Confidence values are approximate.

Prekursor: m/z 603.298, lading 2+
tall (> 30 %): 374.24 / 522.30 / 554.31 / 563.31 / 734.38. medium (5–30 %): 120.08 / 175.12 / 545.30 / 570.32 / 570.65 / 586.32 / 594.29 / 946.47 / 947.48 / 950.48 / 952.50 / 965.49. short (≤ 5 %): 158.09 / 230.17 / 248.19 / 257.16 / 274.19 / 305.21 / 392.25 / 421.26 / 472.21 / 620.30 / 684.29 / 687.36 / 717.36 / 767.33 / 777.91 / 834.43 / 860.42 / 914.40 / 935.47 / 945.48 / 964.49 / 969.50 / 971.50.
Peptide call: (+304.21)-S(+79.97)PDTFVR (almost certain)
Formula: C44[13C]7H82N11[15N]2O18P | Share of listed intensity explained: 56% | Taxon: Homo sapiens | Measured neutral mass: 1204.581 Da | Order taken from the database: P2-D3
What each peak is:
120.08,imm F
158.09,y1-NH3
175.12,y1
257.16,y2-NH3
274.19,y2
305.21,intact tag
421.26,y3
472.21,b1
522.30,y4
554.31,precursor-H3PO4²⁺
586.32,b3-H3PO4
594.29,precursor-H2O²⁺
620.30,y5-NH3
684.29,b3
687.36,b4-H3PO4
717.36,y6-NH3
734.38,y6
767.33,b4-H2O
834.43,b5-H3PO4
914.40,b5-H2O

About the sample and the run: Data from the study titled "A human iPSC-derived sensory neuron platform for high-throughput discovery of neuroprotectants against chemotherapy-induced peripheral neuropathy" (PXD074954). Sample source (organism): Homo sapiens. Recorded for this sample: run type: fraction series; extract: Fe-NTA phosphopeptide enrichment; fraction: 9. Digestion was done with trypsin. Peptides were fragmented with HCD and the spectra were recorded on Orbitrap Ascend.